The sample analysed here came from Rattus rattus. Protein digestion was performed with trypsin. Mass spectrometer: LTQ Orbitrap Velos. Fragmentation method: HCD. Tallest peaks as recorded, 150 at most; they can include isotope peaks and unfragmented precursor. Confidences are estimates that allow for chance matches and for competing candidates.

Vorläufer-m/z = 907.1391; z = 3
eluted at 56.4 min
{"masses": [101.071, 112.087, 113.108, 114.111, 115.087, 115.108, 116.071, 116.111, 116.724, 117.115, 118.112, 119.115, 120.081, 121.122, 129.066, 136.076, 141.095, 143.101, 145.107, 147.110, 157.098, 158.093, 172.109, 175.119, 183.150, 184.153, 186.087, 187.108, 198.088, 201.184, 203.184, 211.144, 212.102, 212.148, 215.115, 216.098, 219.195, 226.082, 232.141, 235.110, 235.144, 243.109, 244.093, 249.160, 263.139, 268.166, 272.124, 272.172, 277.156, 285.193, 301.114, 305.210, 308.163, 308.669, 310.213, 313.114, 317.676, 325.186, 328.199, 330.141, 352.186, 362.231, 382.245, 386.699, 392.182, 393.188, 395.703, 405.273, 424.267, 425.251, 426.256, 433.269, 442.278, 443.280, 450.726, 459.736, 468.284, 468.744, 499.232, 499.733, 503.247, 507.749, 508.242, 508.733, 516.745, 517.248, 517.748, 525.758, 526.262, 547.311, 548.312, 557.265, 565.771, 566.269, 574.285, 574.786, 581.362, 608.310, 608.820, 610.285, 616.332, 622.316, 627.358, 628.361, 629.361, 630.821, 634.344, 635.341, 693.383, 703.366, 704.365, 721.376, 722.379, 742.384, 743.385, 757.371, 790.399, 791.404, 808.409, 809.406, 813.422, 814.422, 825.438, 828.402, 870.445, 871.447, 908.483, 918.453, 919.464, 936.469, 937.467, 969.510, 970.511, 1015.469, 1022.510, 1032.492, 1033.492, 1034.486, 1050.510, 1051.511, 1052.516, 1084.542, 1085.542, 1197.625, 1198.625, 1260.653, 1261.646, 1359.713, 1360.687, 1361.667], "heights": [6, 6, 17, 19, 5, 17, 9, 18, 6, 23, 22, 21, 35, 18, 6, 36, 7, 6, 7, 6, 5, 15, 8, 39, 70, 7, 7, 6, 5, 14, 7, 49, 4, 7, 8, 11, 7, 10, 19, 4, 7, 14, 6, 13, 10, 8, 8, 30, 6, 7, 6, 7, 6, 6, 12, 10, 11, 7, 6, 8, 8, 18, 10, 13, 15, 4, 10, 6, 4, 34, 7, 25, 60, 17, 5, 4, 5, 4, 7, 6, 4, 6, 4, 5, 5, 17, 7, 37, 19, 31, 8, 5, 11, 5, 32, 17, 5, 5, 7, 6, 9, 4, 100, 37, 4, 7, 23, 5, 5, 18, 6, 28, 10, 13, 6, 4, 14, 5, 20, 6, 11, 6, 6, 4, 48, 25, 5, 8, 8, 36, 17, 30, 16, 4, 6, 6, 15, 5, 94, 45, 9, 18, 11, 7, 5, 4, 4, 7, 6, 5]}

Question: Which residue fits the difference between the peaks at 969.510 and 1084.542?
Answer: The observed gap, 115.032, agrees with the residue mass of aspartate (D), 115.027.

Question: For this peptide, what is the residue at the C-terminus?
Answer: Residue: arginine (R).

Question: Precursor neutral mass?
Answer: Using (m/z − 1.00728) × 3, the mass is 2718.395 Da.

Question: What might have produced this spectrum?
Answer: (+304.21)-GANSSSQNPLVYLDVGADGQPLGR, 0.99

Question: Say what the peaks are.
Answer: {"627.358": "y6", "1050.510": "b8", "183.150": "internal PL-CO", "442.278": "y4", "211.144": "internal PL", "870.445": "y9", "1051.511": "b8 iso1", "175.119": "y1", "628.361": "y6 iso1", "136.076": "immonium Y", "936.469": "b7", "425.251": "y4-NH3", "547.311": "b3", "969.510": "y10", "721.376": "b5", "871.447": "y9 iso1", "433.269": "b2", "634.344": "b4", "117.115": "reporter", "118.112": "reporter", "119.115": "reporter", "808.409": "b6", "232.141": "y2", "114.111": "reporter", "121.122": "reporter", "703.366": "b5-H2O", "362.231": "b1", "116.111": "reporter", "1084.542": "y11", "115.108": "reporter", "937.467": "b7 iso1", "113.108": "reporter", "443.280": "y4 iso1", "970.511": "y10 iso1", "1033.492": "b8-NH3", "392.182": "internal YLD", "158.093": "y1-NH3", "790.399": "b6-H2O", "243.109": "internal QN", "742.384": "y7", "310.213": "internal PLV", "813.422": "y8", "1085.542": "y11 iso1", "216.098": "internal SQ", "722.379": "b5 iso1", "263.139": "internal VY", "616.332": "b4-H2O", "1052.516": "b8 iso2", "268.166": "internal PLG", "548.312": "b3 iso1", "918.453": "b7-H2O", "272.124": "internal DVG", "919.464": "b7-H2O iso1", "215.115": "y2-NH3", "330.141": "internal SQN", "426.256": "y4-NH3 iso1", "305.210": "whole tag", "235.144": "internal VY-CO", "1197.625": "y12", "212.148": "internal PL iso1", "1359.713": "b11", "325.186": "internal NPL", "184.153": "internal PL-CO iso1", "186.087": "internal AN", "1022.510": "a8", "328.199": "y3-NH3", "1360.687": "y13", "301.114": "internal DGQ", "743.385": "y7 iso1", "112.087": "immonium R-NH3", "1032.492": "b8-H2O", "405.273": "a2", "277.156": "y5-NH3++", "244.093": "internal GAD", "101.071": "immonium Q", "704.365": "b5-H2O iso1", "814.422": "y8 iso1", "129.066": "internal GA", "809.406": "b6 iso1", "1361.667": "y13 iso1", "198.088": "internal SQ-H2O", "1034.486": "b8-NH3 iso1", "908.483": "a7", "635.341": "b4 iso1", "1198.625": "y12 iso1", "693.383": "a5", "791.404": "b6-H2O iso1", "157.098": "internal VG", "1260.653": "b10", "1261.646": "b10 iso1", "393.188": "internal YLD iso1", "424.267": "y4-H2O", "629.361": "y6 iso2", "212.102": "internal NP"}